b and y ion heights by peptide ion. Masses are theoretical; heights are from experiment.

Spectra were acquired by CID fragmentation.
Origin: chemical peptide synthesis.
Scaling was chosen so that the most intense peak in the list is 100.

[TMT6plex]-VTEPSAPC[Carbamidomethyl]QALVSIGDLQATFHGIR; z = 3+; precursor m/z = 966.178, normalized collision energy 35
329.239	5	b1
345.224	7	y3
430.286	4	b2
465.251	1	y8^2
482.283	11	y4
521.793	10	y9^2
559.329	41	b3
579.307	2	y10^2
607.817	7	y11^2
629.352	16	y5
656.382	3	b4
664.359	6	y12^2
707.875	17	y13^2
730.399	21	y6
743.414	13	b5
757.410	8	y14^2
801.437	28	y7
814.451	100	b6
849.470	4	y16^2
911.504	5	b7
913.500	4	y17^2
929.495	23	y8
993.515	2	y18^2
1042.041	10	y19^2
1042.579	24	y9
1071.534	7	b8
1077.560	2	y20^2
1157.606	15	y10
1169.602	17	y22^2
1199.593	9	b9
1214.628	68	y11
1234.124	3	y23^2
1270.630	13	b10
1276.654	20	b22^2
1284.647	8	y24^2
1305.165	2	b23^2
1327.712	17	y12
1361.707	16	b24^2
1383.714	10	b11
1414.744	42	y13
1482.782	17	b12
1513.812	14	y14
1569.814	4	b13
1626.896	4	y15
1682.898	4	b14
1697.933	2	y16
1739.920	2	b15
1854.947	4	b16

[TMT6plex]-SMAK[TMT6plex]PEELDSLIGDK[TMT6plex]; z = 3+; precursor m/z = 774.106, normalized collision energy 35
317.202	3	b1
331.208	1	y4^2
376.276	42	y1
438.772	15	b4^2
448.243	5	b2
487.299	1	b5^2
491.303	6	y2
519.280	4	b3
548.324	39	y3
551.820	19	b6^2
616.341	20	b7^2
661.408	35	y4
672.883	11	b8^2
674.364	2	y10^2
722.890	2	y11^2
730.397	100	b9^2
830.455	33	b11^2
861.524	51	y6
876.538	9	b4
886.997	39	b12^2
901.519	6	y12^2
915.508	6	b13^2
937.038	5	y13^2
973.591	50	b5
976.551	9	y7
1002.558	5	y14^2
1089.635	7	y8
1102.633	1	b6
1218.678	5	y9
1231.676	2	b7
1444.773	7	y11
1459.787	2	b9

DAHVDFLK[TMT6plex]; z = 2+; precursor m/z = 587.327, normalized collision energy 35
324.130	42	b3
343.151	2	b6^2
376.276	44	y1
399.693	1	b7^2
423.199	31	b4
489.360	34	y2
494.295	77	y6^2
529.813	24	y7^2
538.226	27	b5
636.428	32	y3
685.294	34	b6
751.455	100	y4
798.378	26	b7
850.524	38	y5

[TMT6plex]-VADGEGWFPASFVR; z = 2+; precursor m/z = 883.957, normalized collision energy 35
329.239	13	b1
400.276	10	b2
421.256	1	y3
508.288	2	y4
515.303	78	b3
572.324	4	b4
579.325	2	y5
676.378	26	y6
701.367	21	b5
758.388	8	b6
823.446	15	y7
944.468	20	b7
1009.525	6	y8
1066.547	33	y9
1091.536	31	b8
1195.589	3	y10
1252.611	100	y11
1259.626	4	b10
1346.658	2	b11
1367.638	12	y12
1438.675	21	y13
1493.726	2	b12
1592.795	6	b13

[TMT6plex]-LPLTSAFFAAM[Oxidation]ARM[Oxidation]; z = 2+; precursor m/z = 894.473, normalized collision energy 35
343.254	100	b1
393.191	3	y3
440.307	4	b2
540.227	3	y4
553.391	14	b3
611.264	6	y5
618.281	7	y11^2
654.439	14	b4
674.823	3	y12^2
682.301	11	y6
723.349	16	y13^2
741.471	11	b5
811.950	19	b13^2
812.508	29	b6
829.370	24	y7
959.576	19	b7
976.438	11	y8
1047.475	7	y9
1106.645	16	b8
1134.507	11	y10
1177.682	13	b9
1235.555	10	y11
1248.719	13	b10
1348.639	3	y12
1395.754	4	b11
1445.692	93	y13
1466.792	3	b12